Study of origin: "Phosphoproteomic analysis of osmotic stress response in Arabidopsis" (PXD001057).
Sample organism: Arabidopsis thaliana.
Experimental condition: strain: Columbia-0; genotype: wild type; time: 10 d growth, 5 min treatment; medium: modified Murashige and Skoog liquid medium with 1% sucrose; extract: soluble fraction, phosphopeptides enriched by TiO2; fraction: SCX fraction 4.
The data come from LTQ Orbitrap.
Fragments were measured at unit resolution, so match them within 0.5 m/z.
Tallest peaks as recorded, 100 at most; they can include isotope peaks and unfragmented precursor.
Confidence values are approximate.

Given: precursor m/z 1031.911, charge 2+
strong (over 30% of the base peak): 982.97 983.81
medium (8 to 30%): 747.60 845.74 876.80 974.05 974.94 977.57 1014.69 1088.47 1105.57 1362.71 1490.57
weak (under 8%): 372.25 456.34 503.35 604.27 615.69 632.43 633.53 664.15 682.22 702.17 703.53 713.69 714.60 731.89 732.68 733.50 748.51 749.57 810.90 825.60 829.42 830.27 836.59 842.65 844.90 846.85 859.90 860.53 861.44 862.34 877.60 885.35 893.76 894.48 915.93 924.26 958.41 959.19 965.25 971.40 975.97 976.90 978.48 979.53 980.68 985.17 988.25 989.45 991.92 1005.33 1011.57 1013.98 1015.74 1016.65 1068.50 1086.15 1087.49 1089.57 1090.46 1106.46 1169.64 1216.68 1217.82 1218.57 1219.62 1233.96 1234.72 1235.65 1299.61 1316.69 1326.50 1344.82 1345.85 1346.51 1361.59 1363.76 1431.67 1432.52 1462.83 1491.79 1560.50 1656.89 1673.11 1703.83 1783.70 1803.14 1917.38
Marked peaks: [(503.35, "y4"), (632.43, "y5 +E"), (747.60, "y6 +D"), (876.80, "y7 +E"), (977.57, "y8 +T"), (1105.57, "y9 +Q"), (1361.59, "y11 +QQ"), (1490.57, "y12 +E"), (702.17, "b5"), (830.27, "b6 +Q"), (1316.69, "b10"), (1431.67, "b11 +D"), (1560.50, "b12 +E"), (372.25, "y3-H2O"), (1087.49, "y9-H2O"), (1088.47, "y9-NH3"), (1216.68, "y10-NH3"), (1344.82, "y11-NH3"), (604.27, "b5-H3PO4"), (860.53, "b7-H3PO4"), (1068.50, "b8-H2O"), (1169.64, "b9-H2O"), (1218.57, "b10-H3PO4"), (1299.61, "b10-NH3"), (1462.83, "b12-H3PO4"), (1703.83, "b14-H3PO4"), (982.97, "precursor-H3PO4^2"), (633.53, "y5+i"), (748.51, "y6+i"), (978.48, "y8+i"), (1106.46, "y9+i"), (1217.82, "y10-NH3+i"), (1219.62, "b10-H3PO4+i"), (1345.85, "y11-NH3+i"), (1432.52, "b11+i")]
Proposed peptide: FQ[Deamidated]S[Phospho]EEQQQTEDELQDK
Conf.: probable, 90%
Modifications: deamidation on Q2 and phosphorylation on S3; Chemical formula: C81H124N21O40P; Intensity explained: 36%; Order not fixed by the main ion series: F1-E4, L13-K16